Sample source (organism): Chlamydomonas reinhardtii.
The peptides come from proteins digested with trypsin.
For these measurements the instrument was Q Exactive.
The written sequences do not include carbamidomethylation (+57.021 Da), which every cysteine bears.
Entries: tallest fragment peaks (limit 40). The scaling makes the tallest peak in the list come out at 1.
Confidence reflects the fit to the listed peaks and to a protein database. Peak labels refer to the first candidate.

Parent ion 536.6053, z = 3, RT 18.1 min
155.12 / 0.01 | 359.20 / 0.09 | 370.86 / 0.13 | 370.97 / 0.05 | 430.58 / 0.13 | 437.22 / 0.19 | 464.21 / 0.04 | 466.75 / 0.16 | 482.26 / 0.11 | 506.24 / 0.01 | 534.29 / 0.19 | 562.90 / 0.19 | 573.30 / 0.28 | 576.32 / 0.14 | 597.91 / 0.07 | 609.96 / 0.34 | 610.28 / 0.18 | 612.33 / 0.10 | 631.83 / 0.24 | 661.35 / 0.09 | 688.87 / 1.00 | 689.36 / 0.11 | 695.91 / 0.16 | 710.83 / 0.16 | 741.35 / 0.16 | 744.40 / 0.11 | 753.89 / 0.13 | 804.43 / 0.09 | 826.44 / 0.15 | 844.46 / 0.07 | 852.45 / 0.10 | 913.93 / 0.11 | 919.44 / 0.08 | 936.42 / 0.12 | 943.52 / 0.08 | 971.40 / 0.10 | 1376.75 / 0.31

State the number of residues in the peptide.
Number of residues: 15.

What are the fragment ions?
359.20 is y3, 573.30 is y5, 576.32 is y11++, 631.83 is y12-NH3++, 688.87 is y13++, 826.44 is y8-H2O, 844.46 is y8, 936.42 is b9, 943.52 is y9, 1376.75 is y13

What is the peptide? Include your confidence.
ACPQAHVTAVDVSPR (99%)

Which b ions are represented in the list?
b9.

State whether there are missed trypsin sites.
None present.

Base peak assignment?
Peak m/z 688.87 -> y13++: the last 13 residues (PQAHVTAVDVSPR), charge 2+.